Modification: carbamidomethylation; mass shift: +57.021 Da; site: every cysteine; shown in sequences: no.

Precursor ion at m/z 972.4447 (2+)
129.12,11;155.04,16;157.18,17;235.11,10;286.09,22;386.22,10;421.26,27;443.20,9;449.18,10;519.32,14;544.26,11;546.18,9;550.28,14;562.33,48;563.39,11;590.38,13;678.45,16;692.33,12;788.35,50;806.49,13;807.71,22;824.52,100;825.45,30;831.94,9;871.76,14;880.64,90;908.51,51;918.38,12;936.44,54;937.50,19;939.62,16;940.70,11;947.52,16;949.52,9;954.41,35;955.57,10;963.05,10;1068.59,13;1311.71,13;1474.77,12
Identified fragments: 519.32 = y4+, 590.38 = y5+, 824.52 = y7+, 939.62 = y8+, 1068.59 = y9+, 1311.71 = y11+, 1474.77 = y12+, 831.94 = y14++, 880.64 = y15++, 129.12 = y1-H2O+, 806.49 = y7-H2O+, 157.18 = a2+, 825.45 = y7+ isotope, 940.70 = y8+ isotope
Putative IDs:
  AIPGMYNEEDPHADEKK	99%
Chemical formula: C83H126N22O30S | Theoretical neutral mass: 1942.8731 Da | Precursor mass error: +0.9 ppm | Explained intensity: 41% | Backbone bonds with an ion: 9 of 16 | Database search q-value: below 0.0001 | Source protein: Alpha-1,4 glucan phosphorylase (TGME49_310670, S8EYF4) | Residues: 36-52 | Taxon: Toxoplasma gondii | Order not shown by the fragments: A1-I2, G4-M5, N7-E8, P11-H12, D14-K17

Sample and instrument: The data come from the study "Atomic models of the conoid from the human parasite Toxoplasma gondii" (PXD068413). Organism: Toxoplasma gondii. The peptides come from proteins digested with trypsin. Source instrument: Orbitrap Eclipse. Fragment m/z values are accurate only to about 0.5.